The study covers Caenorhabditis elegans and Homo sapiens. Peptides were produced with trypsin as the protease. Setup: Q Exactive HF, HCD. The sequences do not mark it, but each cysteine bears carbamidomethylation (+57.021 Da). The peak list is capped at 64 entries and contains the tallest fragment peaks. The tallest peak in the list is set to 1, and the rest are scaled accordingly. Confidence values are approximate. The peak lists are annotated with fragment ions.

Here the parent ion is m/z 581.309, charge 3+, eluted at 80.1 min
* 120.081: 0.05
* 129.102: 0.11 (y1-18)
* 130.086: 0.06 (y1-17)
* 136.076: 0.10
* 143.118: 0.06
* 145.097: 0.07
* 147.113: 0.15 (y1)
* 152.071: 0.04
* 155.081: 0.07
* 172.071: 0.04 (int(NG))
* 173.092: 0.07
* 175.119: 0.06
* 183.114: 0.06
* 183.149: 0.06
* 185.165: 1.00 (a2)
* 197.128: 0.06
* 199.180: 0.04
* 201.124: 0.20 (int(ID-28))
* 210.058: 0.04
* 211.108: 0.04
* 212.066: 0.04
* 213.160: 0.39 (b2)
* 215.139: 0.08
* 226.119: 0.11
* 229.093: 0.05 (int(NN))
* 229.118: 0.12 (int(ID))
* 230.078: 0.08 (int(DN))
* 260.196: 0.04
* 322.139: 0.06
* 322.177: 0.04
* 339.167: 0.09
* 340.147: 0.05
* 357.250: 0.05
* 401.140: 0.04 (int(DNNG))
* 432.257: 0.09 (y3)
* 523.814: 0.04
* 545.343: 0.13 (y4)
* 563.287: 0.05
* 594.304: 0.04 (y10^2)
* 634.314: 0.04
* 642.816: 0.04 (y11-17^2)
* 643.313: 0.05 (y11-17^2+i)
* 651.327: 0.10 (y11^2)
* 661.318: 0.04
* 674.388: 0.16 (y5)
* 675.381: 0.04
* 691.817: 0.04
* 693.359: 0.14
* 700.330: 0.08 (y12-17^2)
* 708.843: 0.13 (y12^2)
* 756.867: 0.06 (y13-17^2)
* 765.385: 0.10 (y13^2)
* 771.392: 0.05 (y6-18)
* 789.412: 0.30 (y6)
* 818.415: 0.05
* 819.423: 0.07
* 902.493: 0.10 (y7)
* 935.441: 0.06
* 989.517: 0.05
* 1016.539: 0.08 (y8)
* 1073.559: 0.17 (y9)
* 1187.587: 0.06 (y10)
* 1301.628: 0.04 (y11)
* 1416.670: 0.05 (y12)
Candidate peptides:
1. IVIDNNGNIDELREK: 0.99
Elemental formula: C73H124N22O27; Explained intensity: 67%; Cleavages seen: 12 of 14; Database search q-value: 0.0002; Residues the ladder does not order: I1-V2, R13-E14